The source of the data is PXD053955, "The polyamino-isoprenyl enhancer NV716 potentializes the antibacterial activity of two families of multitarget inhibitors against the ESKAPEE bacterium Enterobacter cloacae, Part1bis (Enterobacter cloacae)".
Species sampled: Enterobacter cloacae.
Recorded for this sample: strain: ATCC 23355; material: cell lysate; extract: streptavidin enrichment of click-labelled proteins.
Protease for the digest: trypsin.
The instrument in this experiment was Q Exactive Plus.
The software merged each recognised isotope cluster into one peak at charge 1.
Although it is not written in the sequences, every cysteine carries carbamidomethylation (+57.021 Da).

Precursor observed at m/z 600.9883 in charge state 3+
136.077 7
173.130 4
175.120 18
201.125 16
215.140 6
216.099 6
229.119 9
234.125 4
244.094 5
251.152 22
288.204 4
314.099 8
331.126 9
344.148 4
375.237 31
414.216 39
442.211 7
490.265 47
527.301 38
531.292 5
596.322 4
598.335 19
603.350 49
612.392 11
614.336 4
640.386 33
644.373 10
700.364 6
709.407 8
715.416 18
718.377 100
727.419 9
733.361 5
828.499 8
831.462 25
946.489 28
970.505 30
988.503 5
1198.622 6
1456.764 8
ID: LHYLLSQDLDIDSIR (firm, 99%)
Mass error: +0.7 ppm
Species: Enterobacter cloacae
Precursor neutral mass: 1799.943 Da
Residues whose order the peaks leave open: L1-H2
Ion assignments: {"718.377": "y6", "603.350": "y5", "490.265": "y4", "414.216": "b3", "527.301": "b4", "640.386": "b5", "375.237": "y3", "970.505": "b8", "946.489": "y8", "831.462": "y7", "251.152": "b2", "175.120": "y1", "201.125": "internal-LS", "612.392": "a5", "229.119": "internal-DL", "727.419": "b6", "331.126": "internal-SQD", "709.407": "b6-H2O", "136.077": "Imm-Y", "216.099": "internal-SQ", "1198.622": "b10", "700.364": "y6-H2O", "244.094": "internal-QD", "173.130": "internal-LS-CO", "288.204": "y2", "344.148": "internal-DLD"}